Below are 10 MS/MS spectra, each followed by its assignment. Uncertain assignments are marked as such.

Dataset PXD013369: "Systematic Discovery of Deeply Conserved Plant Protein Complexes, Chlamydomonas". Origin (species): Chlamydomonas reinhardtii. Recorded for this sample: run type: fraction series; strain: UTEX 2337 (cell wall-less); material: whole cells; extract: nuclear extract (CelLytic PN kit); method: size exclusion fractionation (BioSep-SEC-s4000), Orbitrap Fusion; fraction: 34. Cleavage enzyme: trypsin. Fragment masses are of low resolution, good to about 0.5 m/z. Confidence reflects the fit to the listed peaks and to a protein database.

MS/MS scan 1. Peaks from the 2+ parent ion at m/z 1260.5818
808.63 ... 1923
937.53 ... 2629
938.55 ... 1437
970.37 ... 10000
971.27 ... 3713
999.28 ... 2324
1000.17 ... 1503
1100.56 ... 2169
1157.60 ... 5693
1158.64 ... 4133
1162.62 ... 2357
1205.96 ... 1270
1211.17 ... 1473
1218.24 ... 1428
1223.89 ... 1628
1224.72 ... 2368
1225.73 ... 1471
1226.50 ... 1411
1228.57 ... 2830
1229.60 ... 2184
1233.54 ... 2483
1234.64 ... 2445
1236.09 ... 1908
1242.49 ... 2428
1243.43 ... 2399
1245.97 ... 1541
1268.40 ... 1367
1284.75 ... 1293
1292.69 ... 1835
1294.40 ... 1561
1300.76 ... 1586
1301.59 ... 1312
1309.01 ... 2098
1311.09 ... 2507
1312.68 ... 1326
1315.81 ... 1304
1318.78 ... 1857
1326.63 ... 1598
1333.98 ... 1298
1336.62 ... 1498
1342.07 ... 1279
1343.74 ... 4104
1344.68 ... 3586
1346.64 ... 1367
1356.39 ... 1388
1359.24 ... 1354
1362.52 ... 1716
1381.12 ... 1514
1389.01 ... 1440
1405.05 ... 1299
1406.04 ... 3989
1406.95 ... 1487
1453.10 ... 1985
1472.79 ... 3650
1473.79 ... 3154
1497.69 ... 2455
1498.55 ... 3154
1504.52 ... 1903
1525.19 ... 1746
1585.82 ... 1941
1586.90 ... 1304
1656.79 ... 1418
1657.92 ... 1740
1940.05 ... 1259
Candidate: AYSIDALEALEDAGYENLC(cam)FVR selected as M+1 [fairly high, 90%]
Mods: carbamidomethylation on C19 | Source protein: Uncharacterized protein (CHLRE_13g573250v5, A8HSU1) | Position in protein: 149-170 | Protein's organism: Chlamydomonas reinhardtii
Peak identities:
937.53,y7
1100.56,y8 +Y
1157.60,y9 +G
1228.57,y10 +A
1343.74,y11 +D
1472.79,y12 +E
1585.82,y13 +L
1656.79,y14 +A
1224.72,y21++
1326.63,y11-NH3
938.55,y7 13C
1158.64,y9 13C
1229.60,y10 13C
1344.68,y11 13C
1473.79,y12 13C
1586.90,y13 13C
1657.92,y14 13C

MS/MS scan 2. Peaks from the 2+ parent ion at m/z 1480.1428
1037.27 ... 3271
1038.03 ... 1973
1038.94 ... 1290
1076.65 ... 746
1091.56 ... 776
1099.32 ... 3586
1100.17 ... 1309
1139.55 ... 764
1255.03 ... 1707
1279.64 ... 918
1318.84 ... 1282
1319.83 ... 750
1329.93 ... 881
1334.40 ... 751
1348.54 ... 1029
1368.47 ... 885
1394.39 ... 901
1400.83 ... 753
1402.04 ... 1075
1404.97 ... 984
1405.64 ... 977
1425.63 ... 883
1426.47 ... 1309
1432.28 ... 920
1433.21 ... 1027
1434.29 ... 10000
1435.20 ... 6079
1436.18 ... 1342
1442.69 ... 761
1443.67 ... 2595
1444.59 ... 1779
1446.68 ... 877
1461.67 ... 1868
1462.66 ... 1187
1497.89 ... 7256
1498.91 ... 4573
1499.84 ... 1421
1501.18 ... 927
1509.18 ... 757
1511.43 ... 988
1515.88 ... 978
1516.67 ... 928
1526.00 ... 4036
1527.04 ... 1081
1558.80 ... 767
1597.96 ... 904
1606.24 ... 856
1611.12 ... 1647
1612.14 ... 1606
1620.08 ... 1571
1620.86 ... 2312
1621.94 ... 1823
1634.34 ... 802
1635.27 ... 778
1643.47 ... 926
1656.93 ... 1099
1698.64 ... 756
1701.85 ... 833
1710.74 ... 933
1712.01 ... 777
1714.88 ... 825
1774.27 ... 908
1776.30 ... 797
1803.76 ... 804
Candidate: GSGGGDDDEEAGGEDLPPLVEC(cam)DAAADIVK selected as M+1 [low, 40%]; another sequence or form [low, 60%]
Peak identities:
1091.56,y10
1400.83,y13 +PLV
1497.89,y14 +P
1611.12,y15 +L
1348.54,b15
1461.67,b16 +L
1558.80,b17 +P
1443.67,b16-H2O
1444.59,b16-H2O 13C
1462.66,b16 13C
1498.91,y14 13C
1612.14,y15 13C

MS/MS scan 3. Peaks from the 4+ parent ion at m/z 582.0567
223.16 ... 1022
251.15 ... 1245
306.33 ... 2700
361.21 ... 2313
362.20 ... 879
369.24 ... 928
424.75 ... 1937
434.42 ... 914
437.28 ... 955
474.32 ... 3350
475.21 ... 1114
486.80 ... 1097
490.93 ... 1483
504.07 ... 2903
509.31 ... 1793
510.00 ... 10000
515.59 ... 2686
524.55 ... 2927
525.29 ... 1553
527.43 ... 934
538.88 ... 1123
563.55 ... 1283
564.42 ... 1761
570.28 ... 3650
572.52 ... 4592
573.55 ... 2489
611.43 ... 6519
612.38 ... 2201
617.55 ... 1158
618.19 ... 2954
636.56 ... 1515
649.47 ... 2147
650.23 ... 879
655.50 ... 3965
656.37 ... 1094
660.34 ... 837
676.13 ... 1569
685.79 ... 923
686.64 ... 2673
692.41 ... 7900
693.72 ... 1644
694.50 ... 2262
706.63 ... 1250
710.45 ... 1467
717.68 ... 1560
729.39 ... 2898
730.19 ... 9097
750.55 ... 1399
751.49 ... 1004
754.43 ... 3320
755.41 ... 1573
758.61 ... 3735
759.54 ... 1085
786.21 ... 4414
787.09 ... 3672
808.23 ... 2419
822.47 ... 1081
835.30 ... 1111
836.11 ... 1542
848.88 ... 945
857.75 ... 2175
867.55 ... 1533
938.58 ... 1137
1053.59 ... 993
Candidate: HIEFQVLADKYGNVVHLGER selected as M+1 [high, 99%]
Mods: none | Source protein: Biotin carboxylase (CHLRE_08g359350v5, A0A2K3DGE7) | Position in protein: 250-269 | Protein's organism: Chlamydomonas reinhardtii
Peak identities:
361.21,y3 +GER
474.32,y4 +L
611.43,y5 +H
306.33,y5++
710.45,y6 +V
490.93,y9++ +GNV
572.52,y10++ +Y
636.56,y11++ +K
729.39,y13++ +AD
786.21,y14++ +L
251.15,b2 +HI
754.43,b6
867.55,b7 +L
434.42,b7++
938.58,b8 +A
1053.59,b9 +D
758.61,b13++
808.23,b14++ +V
857.75,b15++ +V
509.31,b4-H2O
223.16,a2
527.43,b9++ or b4
655.50,b5 or b17+++
475.21,y4 13C
612.38,y5 13C
755.41,b6 13C

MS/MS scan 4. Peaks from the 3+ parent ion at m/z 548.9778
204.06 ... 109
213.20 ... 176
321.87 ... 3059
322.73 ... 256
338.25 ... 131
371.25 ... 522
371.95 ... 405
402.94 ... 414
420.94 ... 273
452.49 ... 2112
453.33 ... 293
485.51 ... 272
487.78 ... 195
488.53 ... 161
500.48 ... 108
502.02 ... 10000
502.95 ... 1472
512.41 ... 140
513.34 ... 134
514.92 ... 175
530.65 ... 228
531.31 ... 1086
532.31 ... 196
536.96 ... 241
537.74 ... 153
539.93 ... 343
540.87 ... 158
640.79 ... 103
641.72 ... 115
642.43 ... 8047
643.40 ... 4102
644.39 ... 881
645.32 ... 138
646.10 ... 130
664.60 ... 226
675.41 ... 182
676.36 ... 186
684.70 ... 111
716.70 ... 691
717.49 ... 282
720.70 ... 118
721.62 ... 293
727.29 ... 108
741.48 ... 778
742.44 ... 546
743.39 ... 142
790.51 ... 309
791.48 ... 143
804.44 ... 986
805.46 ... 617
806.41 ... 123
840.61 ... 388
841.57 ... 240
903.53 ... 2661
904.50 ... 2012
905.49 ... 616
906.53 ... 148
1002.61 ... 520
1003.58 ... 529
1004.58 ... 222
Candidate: LVADLYEVVPEVLGK selected as M+1 [high, 99%]
Mods: none | Source protein: Citrate synthase (CHLRE_12g514750v5, A8JHC9) | Position in protein: 379-393 | Protein's organism: Chlamydomonas reinhardtii
Peak identities:
642.43,y6
321.87,y6++
741.48,y7 +V
840.61,y8 +V
420.94,y8++
485.51,y9++ +E
716.70,y13++
804.44,b7
402.94,b7++
903.53,b8 +V
452.49,b8++
1002.61,b9 +V
502.02,b9++
664.60,b12++ +PEV
643.40,y6 13C
805.46,b7 13C
841.57,y8 13C

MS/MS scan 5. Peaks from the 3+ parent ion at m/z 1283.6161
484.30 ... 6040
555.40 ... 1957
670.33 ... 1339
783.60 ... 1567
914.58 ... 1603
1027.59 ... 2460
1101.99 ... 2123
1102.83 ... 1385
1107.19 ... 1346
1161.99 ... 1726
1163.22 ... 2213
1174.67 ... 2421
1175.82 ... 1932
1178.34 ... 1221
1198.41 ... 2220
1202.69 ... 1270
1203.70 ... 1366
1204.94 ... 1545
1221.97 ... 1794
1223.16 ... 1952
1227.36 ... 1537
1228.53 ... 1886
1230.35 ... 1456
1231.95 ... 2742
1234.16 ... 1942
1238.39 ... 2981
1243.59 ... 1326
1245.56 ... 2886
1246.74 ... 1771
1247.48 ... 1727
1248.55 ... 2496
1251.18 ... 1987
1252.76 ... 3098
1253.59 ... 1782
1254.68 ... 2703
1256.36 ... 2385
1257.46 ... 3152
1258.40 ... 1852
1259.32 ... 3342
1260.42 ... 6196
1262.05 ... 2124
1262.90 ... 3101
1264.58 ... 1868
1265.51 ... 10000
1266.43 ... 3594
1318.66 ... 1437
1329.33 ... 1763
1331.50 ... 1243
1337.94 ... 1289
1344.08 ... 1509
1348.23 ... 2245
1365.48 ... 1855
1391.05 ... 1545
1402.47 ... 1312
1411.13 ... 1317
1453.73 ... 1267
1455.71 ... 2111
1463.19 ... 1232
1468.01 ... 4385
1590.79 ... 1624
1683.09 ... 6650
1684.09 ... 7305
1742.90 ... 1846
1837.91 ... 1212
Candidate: IISVEEGWPQC(cam)GVGSEISAVMMELAFDELDAPVLR selected as M+1 [fairly high, 90%]
Mods: carbamidomethylation on C11 | Source protein: Pyruvate dehydrogenase E1 component subunit beta (CHLRE_16g677026v5, A8JBC6) | Position in protein: 286-320 | Protein's organism: Chlamydomonas reinhardtii
Peak identities:
484.30,y4
555.40,y5 +A
670.33,y6 +D
783.60,y7 +L
1027.59,y9 +DE
1174.67,y10 +F
1468.01,y27++
914.58,b8
1455.71,b13
1337.94,b25++
1411.13,b26++ +F
1683.09,b31++
1245.56,b23++ or y11
1175.82,y10 13C

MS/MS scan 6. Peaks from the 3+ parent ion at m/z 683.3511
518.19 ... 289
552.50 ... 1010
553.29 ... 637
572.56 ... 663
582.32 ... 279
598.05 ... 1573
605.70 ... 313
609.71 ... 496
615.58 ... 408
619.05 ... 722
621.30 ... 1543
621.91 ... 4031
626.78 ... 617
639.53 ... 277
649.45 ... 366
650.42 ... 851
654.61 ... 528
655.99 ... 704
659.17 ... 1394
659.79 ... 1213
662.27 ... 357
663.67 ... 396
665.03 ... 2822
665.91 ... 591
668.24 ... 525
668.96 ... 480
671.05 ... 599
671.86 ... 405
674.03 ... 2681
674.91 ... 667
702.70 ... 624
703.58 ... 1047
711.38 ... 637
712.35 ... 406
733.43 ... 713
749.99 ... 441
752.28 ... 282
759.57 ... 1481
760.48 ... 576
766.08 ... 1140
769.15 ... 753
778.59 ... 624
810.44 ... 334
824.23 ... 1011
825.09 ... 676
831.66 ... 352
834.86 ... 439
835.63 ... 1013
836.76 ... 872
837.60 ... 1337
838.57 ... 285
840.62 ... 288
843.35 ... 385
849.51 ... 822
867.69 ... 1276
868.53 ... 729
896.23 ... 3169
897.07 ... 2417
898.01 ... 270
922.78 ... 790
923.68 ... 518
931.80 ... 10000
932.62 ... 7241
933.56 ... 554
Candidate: ALAGSELSVDRHVELMYR selected as M+2 [high, 99%]
Mods: none | Source protein: Phosphate acetyltransferase (CHLRE_17g699000v5, A0A2K3CNT9) | Position in protein: 106-123 | Protein's organism: Chlamydomonas reinhardtii
Peak identities:
582.32,y4
552.50,y8++
759.57,y12++
824.23,y13++ +E
867.69,y14++ +S
896.23,y15++ +G
931.80,y16++ +A

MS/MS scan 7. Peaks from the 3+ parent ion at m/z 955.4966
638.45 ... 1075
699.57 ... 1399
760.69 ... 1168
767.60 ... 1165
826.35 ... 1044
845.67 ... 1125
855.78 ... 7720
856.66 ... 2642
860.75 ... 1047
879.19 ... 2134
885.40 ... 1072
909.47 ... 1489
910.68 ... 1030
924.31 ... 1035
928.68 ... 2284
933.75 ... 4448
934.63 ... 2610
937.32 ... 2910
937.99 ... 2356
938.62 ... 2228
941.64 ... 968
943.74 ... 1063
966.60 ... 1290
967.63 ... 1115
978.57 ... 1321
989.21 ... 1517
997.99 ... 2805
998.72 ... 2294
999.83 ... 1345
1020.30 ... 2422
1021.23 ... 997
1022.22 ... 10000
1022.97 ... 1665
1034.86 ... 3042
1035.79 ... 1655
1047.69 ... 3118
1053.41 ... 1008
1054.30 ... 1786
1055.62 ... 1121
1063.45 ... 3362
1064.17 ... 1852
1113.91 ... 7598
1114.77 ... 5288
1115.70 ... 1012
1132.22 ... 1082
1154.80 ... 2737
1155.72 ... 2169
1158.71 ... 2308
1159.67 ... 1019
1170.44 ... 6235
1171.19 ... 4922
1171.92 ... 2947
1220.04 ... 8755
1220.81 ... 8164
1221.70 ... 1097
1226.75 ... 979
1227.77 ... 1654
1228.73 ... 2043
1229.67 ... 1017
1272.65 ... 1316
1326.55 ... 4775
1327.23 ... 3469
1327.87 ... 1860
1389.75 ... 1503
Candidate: VIGGVVITMQRPAGSGPN(deam)YGPFVEYVR [medium, 75%]; VIGGVVITMQ(deam)RPAGSGPNYGPFVEYVR [very low, 15%]
Source protein: Uncharacterized protein (CHLRE_02g077850v5, A0A2K3E0A7) | Position in protein: 735-761 | Protein's organism: Chlamydomonas reinhardtii
Peak identities for the first candidate:
909.47,y7
966.60,y8 +G
855.78,y16++
933.75,y17++ +R
997.99,y18++ +Q
1063.45,y19++ +M
1113.91,y20++ +T
1170.44,y21++ +I
1220.04,y22++ +V
1326.55,y25++ +GGV
638.45,b7
1154.80,b11
978.57,b20++
1155.72,b11 13C

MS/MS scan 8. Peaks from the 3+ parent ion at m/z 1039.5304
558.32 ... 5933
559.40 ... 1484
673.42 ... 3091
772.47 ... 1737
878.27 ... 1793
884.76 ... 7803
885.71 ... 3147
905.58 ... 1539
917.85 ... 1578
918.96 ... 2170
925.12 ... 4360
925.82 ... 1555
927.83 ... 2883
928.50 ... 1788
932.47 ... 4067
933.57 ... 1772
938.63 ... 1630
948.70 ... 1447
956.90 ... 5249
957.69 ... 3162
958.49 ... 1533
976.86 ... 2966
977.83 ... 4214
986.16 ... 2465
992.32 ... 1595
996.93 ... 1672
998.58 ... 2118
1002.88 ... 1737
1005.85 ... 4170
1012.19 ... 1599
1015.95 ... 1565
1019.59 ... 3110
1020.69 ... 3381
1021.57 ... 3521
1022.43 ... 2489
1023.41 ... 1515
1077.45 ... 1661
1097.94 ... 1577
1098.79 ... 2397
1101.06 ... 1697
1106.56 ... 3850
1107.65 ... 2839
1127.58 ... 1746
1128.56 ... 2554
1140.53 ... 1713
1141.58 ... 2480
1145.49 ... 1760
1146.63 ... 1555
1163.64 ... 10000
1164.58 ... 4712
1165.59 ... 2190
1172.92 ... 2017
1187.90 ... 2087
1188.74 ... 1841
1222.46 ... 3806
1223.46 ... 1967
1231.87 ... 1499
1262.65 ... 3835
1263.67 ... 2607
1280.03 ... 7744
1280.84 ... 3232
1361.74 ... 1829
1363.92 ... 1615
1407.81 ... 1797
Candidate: YGEPLSLDTPIKVDLIVVGSSC(cam)VDPASGAR selected as M+1 [fairly high, 90%]
Mods: carbamidomethylation on C22 | Source protein: Methenyltetrahydrofolate synthase domain-containing protein (CHLRE_13g587450v5, A0A2K3D0U3) | Position in protein: 179-208 | Protein's organism: Chlamydomonas reinhardtii
Peak identities:
558.32,y6
673.42,y7 +D
772.47,y8 +V
932.47,y9 +C(cam)
1019.59,y10 +S
1106.56,y11 +S
1163.64,y12 +G
1262.65,y13 +V
1361.74,y14 +V
878.27,b16++
927.83,b17++ +V
1005.85,b19++ +VG
1172.92,b22++ +SSC(cam)
1222.46,b23++ +V
1280.03,b24++ +D
1363.92,b26++ +PA
559.40,y6 13C
933.57,y9 13C
1107.65,y11 13C
1164.58,y12 13C
1263.67,y13 13C

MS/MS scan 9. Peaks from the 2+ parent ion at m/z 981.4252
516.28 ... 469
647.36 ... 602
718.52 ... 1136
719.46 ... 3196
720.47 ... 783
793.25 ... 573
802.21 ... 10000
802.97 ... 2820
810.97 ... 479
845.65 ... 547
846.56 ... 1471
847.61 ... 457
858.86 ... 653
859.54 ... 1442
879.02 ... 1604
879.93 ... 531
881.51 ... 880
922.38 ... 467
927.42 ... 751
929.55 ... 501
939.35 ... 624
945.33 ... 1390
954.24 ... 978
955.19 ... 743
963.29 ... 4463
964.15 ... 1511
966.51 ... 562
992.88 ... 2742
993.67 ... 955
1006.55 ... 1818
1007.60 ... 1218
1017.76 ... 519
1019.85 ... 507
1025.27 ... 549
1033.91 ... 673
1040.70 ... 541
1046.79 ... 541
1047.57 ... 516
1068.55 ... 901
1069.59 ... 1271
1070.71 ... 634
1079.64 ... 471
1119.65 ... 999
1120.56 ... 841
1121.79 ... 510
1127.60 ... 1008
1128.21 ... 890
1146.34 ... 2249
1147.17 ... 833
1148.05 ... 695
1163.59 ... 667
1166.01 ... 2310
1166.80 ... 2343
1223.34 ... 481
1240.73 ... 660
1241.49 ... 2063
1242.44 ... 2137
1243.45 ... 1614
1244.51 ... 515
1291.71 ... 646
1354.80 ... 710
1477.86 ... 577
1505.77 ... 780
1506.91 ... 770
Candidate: EDNPPC(cam)ELC(cam)GAAMELVR selected as M+1 [high, 98%]
Mods: carbamidomethylation on C6 and carbamidomethylation on C9 | Source protein: Elongation factor Tu, chloroplastic (CHLRE_02g098450v5, A8I232) | Position in protein: 103-119 | Protein's organism: Chlamydomonas reinhardtii
Peak identities:
516.28,y4
647.36,y5 +M
718.52,y6 +A
846.56,y8 +GA
1006.55,y9 +C(cam)
1119.65,y10 +L
1505.77,y13 +PC(cam)E
802.21,y14++ +P
927.42,a8
847.61,y8 13C
1007.60,y9 13C
1120.56,y10 13C
1506.91,y13 13C

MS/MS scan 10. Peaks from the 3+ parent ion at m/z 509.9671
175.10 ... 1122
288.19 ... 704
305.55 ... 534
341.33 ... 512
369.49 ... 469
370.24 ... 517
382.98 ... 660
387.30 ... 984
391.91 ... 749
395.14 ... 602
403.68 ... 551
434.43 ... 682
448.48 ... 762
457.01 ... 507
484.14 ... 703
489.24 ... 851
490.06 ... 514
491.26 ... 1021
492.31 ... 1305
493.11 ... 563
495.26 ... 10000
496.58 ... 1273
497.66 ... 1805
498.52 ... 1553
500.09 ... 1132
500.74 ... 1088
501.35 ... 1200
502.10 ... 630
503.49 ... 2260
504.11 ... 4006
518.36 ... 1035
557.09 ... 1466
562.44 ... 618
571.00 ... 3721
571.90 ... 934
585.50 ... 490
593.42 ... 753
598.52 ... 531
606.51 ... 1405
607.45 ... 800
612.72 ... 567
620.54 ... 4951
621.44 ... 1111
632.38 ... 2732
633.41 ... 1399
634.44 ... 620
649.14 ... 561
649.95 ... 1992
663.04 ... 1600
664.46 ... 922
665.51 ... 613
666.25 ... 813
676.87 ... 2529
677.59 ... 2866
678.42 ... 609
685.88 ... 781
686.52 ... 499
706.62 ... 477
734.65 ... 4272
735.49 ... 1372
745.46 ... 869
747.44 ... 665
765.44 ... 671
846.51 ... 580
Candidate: RRVPTATLNMVLR selected as M+1 [high, 99%]
Mods: none | Source protein: GTPase Der (CHLRE_16g658450v5, A0A2K3CTD6) | Position in protein: 176-188 | Protein's organism: Chlamydomonas reinhardtii
Peak identities:
175.10,y1 +R
288.19,y2 +L
387.30,y3 +V
518.36,y4 +M
632.38,y5 +N
745.46,y6 +L
846.51,y7 +T
685.88,y12++
341.33,b6++
391.91,b7++ +T
448.48,b8++ +L
571.00,b10++ +NM
620.54,b11++ +V
370.24,y3-NH3
491.26,b4-H2O
492.31,b4-NH3
593.42,b5-NH3
676.87,b12++ or y12-H2O++
633.41,y5 13C